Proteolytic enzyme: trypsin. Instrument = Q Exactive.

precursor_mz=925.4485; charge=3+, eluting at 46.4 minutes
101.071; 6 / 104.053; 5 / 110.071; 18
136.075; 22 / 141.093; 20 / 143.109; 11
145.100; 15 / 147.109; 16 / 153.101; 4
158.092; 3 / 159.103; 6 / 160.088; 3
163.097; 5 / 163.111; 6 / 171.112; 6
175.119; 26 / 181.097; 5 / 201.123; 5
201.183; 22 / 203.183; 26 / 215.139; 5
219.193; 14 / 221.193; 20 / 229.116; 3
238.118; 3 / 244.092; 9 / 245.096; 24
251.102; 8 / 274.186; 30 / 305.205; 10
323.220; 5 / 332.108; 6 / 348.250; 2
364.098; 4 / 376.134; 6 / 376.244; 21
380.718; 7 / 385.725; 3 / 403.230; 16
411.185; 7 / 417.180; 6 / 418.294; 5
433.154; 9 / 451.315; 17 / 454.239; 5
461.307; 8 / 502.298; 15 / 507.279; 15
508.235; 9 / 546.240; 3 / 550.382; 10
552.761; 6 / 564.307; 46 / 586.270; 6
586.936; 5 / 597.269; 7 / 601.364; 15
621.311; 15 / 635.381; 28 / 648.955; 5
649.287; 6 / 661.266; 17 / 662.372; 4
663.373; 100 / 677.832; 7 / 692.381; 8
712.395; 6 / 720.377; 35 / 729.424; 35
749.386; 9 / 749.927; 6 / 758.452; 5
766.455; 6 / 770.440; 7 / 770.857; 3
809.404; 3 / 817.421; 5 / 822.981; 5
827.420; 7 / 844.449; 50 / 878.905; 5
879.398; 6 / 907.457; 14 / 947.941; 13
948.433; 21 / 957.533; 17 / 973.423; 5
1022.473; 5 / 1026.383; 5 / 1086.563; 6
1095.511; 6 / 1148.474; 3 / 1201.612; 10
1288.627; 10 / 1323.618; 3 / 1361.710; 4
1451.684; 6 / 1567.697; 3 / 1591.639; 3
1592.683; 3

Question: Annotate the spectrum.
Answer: y1 +R at 175.119; y2 +V at 274.186; y3 +E at 403.230; y4 +V at 502.298; y5 +V at 601.364; y6 +Q at 729.424; y7 +N(+0.98) at 844.449; y8 +I at 957.533; y9 +E at 1086.563; y10 +D at 1201.612; y11 +S at 1288.627; y12 +Y at 1451.684; b1 +(+304.21)-A at 376.244; b2 +M at 507.279; b3 +G at 564.307; b4 +V at 663.373; b6 +PM(+15.99) at 907.457; b8 +MG at 1095.511; b10 +LD at 1323.618; y1-NH3 at 158.092; y6-NH3 at 712.395; y7-NH3 at 827.420; a1 at 348.250; a4 at 635.381; internal-GL at 171.112; internal-LD-CO at 201.123; internal-LD at 229.116; internal-N(+0.98)Q at 244.092; internal-PM(+15.99) at 245.096; internal-YS at 251.102; internal-SDE at 332.108; internal-PM(+15.99)M at 376.134; internal-MGLD at 417.180; internal-PM(+15.99)MG at 433.154; internal-PM(+15.99)MGL at 546.240; internal-PM(+15.99)MGLD at 661.266; Imm-Q at 101.071; Imm-M at 104.053; Imm-Y at 136.075

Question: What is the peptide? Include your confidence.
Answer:
#1 (+304.21)-AMGVPM(+15.99)MGLDYSDEIN(+0.98)QVVEVR, 95%

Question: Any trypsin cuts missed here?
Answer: Missed cleavages: none.

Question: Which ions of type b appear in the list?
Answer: b1, b2, b3, b4, b6, b8 and b10.

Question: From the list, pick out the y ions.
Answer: y1, y2, y3, y4, y5, y6, y7, y8, y9, y10, y11 and y12.

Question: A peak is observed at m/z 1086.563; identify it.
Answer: m/z 1086.563: y9, the last 9 residues (EINQVVEVR), charge 1+.